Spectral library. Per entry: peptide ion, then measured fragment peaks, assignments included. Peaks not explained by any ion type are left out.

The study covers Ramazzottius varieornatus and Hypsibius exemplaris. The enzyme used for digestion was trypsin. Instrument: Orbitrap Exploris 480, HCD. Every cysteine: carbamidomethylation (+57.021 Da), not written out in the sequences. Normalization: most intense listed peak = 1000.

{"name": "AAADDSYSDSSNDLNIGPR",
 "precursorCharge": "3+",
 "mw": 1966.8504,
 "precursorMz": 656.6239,
 "peak_mz": [175.118,187.071,202.082,203.065,214.118,251.102,272.172,302.097,312.169,329.146,329.193,442.277,531.205,539.296,556.320,669.404,694.264,784.426,896.331,898.481,968.485,985.507,1072.529,1257.570,1274.591,1299.460],
 "ab": [126,72,90,114,152,80,158,148,92,108,1000,388,124,99,878,327,101,363,106,374,100,216,96,81,140,73],
 "label": ["y1","int AD","int SN","int DS","b3","int SY","y2","int ADD","y3-NH3","b4","y3","y4","b6","y5-NH3","y5","y6","b7","y7","b9","y8","y9-NH3","y9","y10","y12-NH3","y12","b13"]}
Probability: 99%

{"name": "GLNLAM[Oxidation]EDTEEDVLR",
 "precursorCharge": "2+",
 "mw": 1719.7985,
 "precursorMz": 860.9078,
 "peak_mz": [171.113,175.119,200.140,228.133,285.157,387.273,398.242,631.345,976.456,1105.495,1252.538,1323.580],
 "ab": [254,141,210,209,1000,195,202,142,511,624,698,964],
 "label": ["b2","y1","int LN-CO","int LN","b3","y3","b4","y5","y8","y9","y10","y11"]}
Probability: 99%

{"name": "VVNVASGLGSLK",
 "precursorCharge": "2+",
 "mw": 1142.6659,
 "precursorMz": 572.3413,
 "peak_mz": [129.102,147.113,171.149,186.124,199.145,214.119,313.188,574.356,661.389,732.424,831.491,945.534],
 "ab": [127,129,999,273,405,250,818,172,467,992,360,1000],
 "label": ["y1-H2O","y1","a2","int VN-CO","b2","int VN","b3","y6","y7","y8","y9","y10"]}
Probability: 99%

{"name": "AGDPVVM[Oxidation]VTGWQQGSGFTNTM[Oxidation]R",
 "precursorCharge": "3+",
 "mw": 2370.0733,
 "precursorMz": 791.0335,
 "peak_mz": [169.133,175.118,197.128,219.115,244.093,247.111,257.124,296.197,322.156,341.146,345.155,348.157,412.220,423.205,440.216,443.232,537.247,539.284,542.304,548.747,557.756,574.292,612.776,622.318,638.299,686.320,721.369,785.377,842.380,865.419,868.429,886.431,922.440,929.419,943.467,968.439,986.435,1097.473,1114.502,1129.539],
 "ab": [385,153,349,125,201,294,112,232,108,220,106,114,214,112,551,215,216,590,189,121,89,326,119,100,672,391,142,438,587,286,85,209,799,392,218,114,1000,95,441,173],
 "label": ["int PV-CO","y1","int PV","int VM[Oxidation]-CO","b3","int VM[Oxidation]","int QQ","int PVV","y2","b4","int TGW","int M[Oxidation]VT","a5","y3","b5","int PVVM[Oxidation]","y4","b6","int PVVM[Oxidation]V","y10-H2O(2+)","y10(2+)","y5-CH4SO","y11-H2O(2+)","b7-CH4SO","y5","b7","y6-CH4SO","b8","y7","y8-CH4SO","b9-H2O","b9","y9-CH4SO","y8","b10","y9-H2O","y9","y10-NH3","y10","b11"]}
Probability: 99%